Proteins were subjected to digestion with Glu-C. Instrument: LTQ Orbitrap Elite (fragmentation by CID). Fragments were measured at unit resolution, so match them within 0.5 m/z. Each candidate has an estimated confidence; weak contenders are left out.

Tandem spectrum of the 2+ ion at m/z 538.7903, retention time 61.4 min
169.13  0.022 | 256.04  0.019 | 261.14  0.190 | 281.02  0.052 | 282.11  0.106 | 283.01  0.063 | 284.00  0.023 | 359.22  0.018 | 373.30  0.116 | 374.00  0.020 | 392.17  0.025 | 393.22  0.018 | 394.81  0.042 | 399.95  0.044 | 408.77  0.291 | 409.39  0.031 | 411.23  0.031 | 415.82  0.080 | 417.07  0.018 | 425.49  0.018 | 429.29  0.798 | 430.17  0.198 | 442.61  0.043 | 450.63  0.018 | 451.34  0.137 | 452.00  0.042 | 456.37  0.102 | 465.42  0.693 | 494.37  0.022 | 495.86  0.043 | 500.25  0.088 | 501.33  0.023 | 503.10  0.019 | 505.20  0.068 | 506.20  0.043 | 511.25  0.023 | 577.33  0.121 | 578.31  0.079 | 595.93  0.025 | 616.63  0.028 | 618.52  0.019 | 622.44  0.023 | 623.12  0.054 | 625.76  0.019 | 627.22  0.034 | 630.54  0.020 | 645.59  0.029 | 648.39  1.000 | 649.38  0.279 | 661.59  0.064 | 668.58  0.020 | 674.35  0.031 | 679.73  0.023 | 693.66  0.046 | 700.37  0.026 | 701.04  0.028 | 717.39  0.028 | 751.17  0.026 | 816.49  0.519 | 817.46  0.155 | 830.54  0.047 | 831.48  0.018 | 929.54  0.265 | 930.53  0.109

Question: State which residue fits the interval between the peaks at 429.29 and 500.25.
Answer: With a residue mass of 71.04, alanine (A) matches the gap of 70.96.

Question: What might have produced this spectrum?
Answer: VRYSAAPALE [confident, 99%]

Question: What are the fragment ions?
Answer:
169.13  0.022 [?] | 256.04  0.019 [?] | 261.14  0.190 [y2] | 281.02  0.052 [?] | 282.11  0.106 [?] | 283.01  0.063 [?] | 284.00  0.023 [?] | 359.22  0.018 [?] | 373.30  0.116 [b7++] | 374.00  0.020 [?] | 392.17  0.025 [?] | 393.22  0.018 [?] | 394.81  0.042 [?] | 399.95  0.044 [?] | 408.77  0.291 [b8++] | 409.39  0.031 [?] | 411.23  0.031 [y4-H2O] | 415.82  0.080 [?] | 417.07  0.018 [?] | 425.49  0.018 [?] | 429.29  0.798 [y4] | 430.17  0.198 [y4 isotope] | 442.61  0.043 [?] | 450.63  0.018 [?] | 451.34  0.137 [?] | 452.00  0.042 [?] | 456.37  0.102 [?] | 465.42  0.693 [b9++] | 494.37  0.022 [?] | 495.86  0.043 [?] | 500.25  0.088 [y5] | 501.33  0.023 [y5 isotope] | 503.10  0.019 [?] | 505.20  0.068 [?] | 506.20  0.043 [?] | 511.25  0.023 [?] | 577.33  0.121 [b5] | 578.31  0.079 [?] | 595.93  0.025 [?] | 616.63  0.028 [?] | 618.52  0.019 [?] | 622.44  0.023 [?] | 623.12  0.054 [?] | 625.76  0.019 [?] | 627.22  0.034 [?] | 630.54  0.020 [?] | 645.59  0.029 [?] | 648.39  1.000 [b6] | 649.38  0.279 [b6 isotope] | 661.59  0.064 [?] | 668.58  0.020 [?] | 674.35  0.031 [?] | 679.73  0.023 [?] | 693.66  0.046 [?] | 700.37  0.026 [?] | 701.04  0.028 [?] | 717.39  0.028 [a7] | 751.17  0.026 [?] | 816.49  0.519 [b8] | 817.46  0.155 [b8 isotope] | 830.54  0.047 [?] | 831.48  0.018 [?] | 929.54  0.265 [b9] | 930.53  0.109 [b9 isotope]

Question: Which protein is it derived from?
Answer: Large ribosomal subunit protein uL22B (rpl1702, O59794), residues 2 to 11.

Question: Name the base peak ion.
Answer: At m/z 648.39 the ion is b6, which denotes the first 6 residues (VRYSAA), charge 1+.

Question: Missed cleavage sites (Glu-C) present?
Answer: None were missed.